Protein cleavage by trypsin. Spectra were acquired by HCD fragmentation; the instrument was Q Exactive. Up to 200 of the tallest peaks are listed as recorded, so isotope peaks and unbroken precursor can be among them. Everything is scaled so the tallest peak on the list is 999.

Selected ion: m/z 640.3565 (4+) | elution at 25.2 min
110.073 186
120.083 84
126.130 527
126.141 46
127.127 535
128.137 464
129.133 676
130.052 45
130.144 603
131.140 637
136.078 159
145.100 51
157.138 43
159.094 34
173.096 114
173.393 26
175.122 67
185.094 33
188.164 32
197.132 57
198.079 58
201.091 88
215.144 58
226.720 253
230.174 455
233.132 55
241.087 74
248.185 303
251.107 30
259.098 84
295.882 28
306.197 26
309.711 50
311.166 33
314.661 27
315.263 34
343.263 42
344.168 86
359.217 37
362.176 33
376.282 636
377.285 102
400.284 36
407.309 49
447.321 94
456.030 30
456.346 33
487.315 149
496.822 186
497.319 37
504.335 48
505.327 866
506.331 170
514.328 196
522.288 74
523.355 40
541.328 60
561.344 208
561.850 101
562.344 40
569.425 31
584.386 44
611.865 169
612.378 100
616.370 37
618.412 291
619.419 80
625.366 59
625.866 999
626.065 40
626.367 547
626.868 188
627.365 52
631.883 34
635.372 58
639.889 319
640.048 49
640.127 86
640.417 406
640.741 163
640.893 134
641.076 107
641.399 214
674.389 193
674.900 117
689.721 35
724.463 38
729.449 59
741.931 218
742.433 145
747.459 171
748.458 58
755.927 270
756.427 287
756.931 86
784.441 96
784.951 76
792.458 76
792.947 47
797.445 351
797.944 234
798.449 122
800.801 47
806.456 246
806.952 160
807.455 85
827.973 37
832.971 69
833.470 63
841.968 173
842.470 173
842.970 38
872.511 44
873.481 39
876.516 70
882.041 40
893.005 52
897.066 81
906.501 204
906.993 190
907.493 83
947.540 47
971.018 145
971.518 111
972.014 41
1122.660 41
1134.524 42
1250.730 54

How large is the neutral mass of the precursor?
Taking the proton mass 1.00728 off the m/z and then multiplying by 4 gives 2557.397 Da.

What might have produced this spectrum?
1. (+229.16)-EYLK(+229.16)EEPYTAEEIEK(+229.16) (99%)

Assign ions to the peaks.
y1 376.282, y2 505.327, y3 618.412, y3^2 309.711, y4 747.459, y5 876.516, y6 947.540, b1 359.217, b2 522.288, b3 635.372, b4^2 496.822, b5^2 561.344, b6 1250.730, b6^2 625.866, b7^2 674.389, b8^2 755.927, b9^2 806.456, b10^2 841.968, b11^2 906.501, b12^2 971.018, y2-H2O 487.315, y4-H2O 729.449, b9-H2O^2 797.445, b10-H2O^2 832.971, internal TA-CO 145.100, internal TA 173.096, internal AE 201.091, internal EE-H2O 241.087, internal EE 259.098, internal PYT-H2O 344.168, internal PYT 362.176, internal K(+229.16)EE 616.370, Imm-Y 136.078, whole tag 230.174, tag reporter 126.130, tag reporter 127.127, tag reporter 128.137, tag reporter 129.133, tag reporter 130.144, tag reporter 131.140, y1 M+1 377.285, b4^2 M+1 497.319, y2 M+1 506.331, b5^2 M+1 561.850, b5^2 M+2 562.344, y3 M+1 619.419, b6^2 M+1 626.367, b6^2 M+2 626.868, b6^2 M+3 627.365, b7^2 M+1 674.900, y4 M+1 748.458, b8^2 M+1 756.427, b8^2 M+2 756.931, b9-H2O^2 M+1 797.944, b9-H2O^2 M+2 798.449, b9^2 M+1 806.952, b9^2 M+2 807.455, b10-H2O^2 M+1 833.470, b10^2 M+1 842.470, b10^2 M+2 842.970, b11^2 M+1 906.993, b11^2 M+2 907.493, b12^2 M+1 971.518, b12^2 M+2 972.014